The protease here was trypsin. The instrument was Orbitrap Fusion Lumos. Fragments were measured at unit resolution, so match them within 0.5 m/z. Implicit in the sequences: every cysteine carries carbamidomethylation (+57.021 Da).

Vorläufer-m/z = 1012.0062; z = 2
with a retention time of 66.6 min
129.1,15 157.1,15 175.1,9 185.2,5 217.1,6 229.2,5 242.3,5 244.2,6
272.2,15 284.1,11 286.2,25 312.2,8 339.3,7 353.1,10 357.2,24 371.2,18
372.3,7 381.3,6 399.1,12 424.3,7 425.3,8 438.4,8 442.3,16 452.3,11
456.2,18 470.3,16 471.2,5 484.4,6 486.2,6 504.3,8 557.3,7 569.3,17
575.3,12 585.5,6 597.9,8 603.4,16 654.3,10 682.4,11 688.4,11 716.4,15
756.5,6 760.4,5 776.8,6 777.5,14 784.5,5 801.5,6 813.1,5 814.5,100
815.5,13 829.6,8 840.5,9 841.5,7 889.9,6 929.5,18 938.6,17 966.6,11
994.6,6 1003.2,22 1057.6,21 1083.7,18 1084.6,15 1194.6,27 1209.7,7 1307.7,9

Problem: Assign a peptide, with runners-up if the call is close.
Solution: FPGSDVIIHQDPCSVVPR (99%)

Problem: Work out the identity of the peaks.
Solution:
m/z 157.1: y(1)-H2O
m/z 175.1: y(1)
m/z 217.1: a(2)
m/z 272.2: y(2)
m/z 284.1: b(3)-H2O
m/z 371.2: b(4)-H2O or y(3)
m/z 452.3: y(4)-H2O
m/z 470.3: y(4)
m/z 471.2: y(4) 13C
m/z 486.2: b(5)-H2O
m/z 504.3: b(5)
m/z 557.3: y(5)
m/z 575.3: a(6)
m/z 597.9: y(10) 2+
m/z 603.4: b(6)
m/z 654.3: y(11) 2+ or b(12) 2+
m/z 688.4: a(7)
m/z 716.4: b(7)
m/z 760.4: y(13) 2+
m/z 777.5: b(14) 2+
m/z 801.5: a(8)
m/z 814.5: y(7)
m/z 815.5: y(7) 13C
m/z 829.6: b(8)
m/z 889.9: y(16) 2+
m/z 929.5: y(8)
m/z 966.6: b(9)
m/z 1003.2: parent-H2O 2+
m/z 1057.6: y(9)
m/z 1194.6: y(10)
m/z 1209.7: b(11)
m/z 1307.7: y(11)

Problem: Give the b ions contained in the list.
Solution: b5, b6, b7, b8, b9, b11 and b14.